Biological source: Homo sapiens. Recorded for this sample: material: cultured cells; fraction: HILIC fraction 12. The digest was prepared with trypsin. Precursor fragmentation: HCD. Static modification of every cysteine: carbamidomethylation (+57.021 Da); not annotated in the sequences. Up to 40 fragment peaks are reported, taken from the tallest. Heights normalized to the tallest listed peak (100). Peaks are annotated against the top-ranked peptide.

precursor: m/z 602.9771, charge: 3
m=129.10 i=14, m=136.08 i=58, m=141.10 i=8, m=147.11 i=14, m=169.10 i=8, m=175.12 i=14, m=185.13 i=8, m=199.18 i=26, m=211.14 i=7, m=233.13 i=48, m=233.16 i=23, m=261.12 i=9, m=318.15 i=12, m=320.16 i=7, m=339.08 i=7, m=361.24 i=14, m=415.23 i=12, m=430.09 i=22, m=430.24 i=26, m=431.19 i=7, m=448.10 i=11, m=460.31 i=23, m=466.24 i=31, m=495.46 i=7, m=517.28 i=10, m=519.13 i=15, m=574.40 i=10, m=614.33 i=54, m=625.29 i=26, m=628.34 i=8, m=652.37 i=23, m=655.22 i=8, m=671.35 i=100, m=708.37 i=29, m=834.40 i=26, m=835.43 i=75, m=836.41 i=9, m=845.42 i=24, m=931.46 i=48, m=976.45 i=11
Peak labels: 175.12 [y1 +R], 430.24 [y4 +PAS], 517.28 [y5 +S], 614.33 [y6 +P], 671.35 [y7 +G], 834.40 [y8 +Y], 931.46 [y9 +P], 466.24 [y9++], 708.37 [b6], 233.16 [a2], 141.10 [internal PA-CO], 169.10 [internal PA], 233.13 [internal PY-CO], 261.12 [internal PY], 318.15 [internal PYG], 320.16 [internal TAF], 136.08 [Y immonium]
Putative IDs:
1) LFQTAFPAPYGPSPASR: 99%
Modified residues: none | Monoisotopic mass: 1805.9101 Da | Intensity explained: 57% | Protein match: TAF6-like RNA polymerase II p300/CBP-associated factor-associated factor 65 kDa subunit 6L (TAF6L, Q9Y6J9) | Species: Homo sapiens | Neutral mass: 1805.909 Da